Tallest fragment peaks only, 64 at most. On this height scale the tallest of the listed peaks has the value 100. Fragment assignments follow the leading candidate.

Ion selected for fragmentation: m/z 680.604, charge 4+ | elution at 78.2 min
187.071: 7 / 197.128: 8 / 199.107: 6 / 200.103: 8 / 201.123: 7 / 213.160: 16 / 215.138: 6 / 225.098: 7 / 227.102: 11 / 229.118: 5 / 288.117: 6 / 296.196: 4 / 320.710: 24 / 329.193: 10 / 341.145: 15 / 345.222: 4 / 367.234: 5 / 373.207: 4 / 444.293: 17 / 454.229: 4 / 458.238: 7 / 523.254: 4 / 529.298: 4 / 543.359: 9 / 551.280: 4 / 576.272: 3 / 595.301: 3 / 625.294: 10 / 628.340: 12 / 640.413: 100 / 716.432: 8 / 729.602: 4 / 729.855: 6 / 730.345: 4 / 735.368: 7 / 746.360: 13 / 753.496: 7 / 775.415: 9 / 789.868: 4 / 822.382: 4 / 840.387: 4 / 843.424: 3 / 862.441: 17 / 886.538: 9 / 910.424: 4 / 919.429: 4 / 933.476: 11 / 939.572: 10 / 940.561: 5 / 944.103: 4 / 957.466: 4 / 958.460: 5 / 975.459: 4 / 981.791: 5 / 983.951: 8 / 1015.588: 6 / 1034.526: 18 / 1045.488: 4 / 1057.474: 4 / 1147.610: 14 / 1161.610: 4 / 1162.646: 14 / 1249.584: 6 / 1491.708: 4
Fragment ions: 640.413: y6+, 320.710: y6++, 444.293: y4+, 746.360: b13++, 625.294: b11++, 939.572: y9+, 543.359: y5+, 983.951: b18++, 197.128: internal PV, 225.098: internal SH, 201.123: internal LS, 187.071: internal GE, 753.496: y7+, 1249.584: b11+, 288.117: internal TGE, 367.234: internal PVVA, 910.424: b17-H2O++, 919.429: b17++, 296.196: internal PVV, 1045.488: b9+, 840.387: b15++, 730.345: b6+, 345.222: y3+, 789.868: b14++, 523.254: b9++, 1491.708: b13+, 843.424: b7+
Rank 1: KTFSHELSDFGLESTTGEIPVVAVR (near certain)
Formula: C121H191N31O40 | Calculated mass: 2718.3865 Da | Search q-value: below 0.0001 | Source protein: Protein disulfide-isomerase A3 (PDIA3, P38657) | Order not shown by the fragments: K1-E6, S8-D9, F10-G11, L12-E13, A23-R25

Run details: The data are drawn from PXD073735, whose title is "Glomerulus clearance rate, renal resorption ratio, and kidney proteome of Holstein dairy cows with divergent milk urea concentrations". This sample is of Bos taurus origin. Sample conditions: strain: German Holstein; material: kidney cortex and medulla; medium: total mixed ration, 15% crude protein. The digestion used trypsin. Note that the instrument was Q Exactive HF.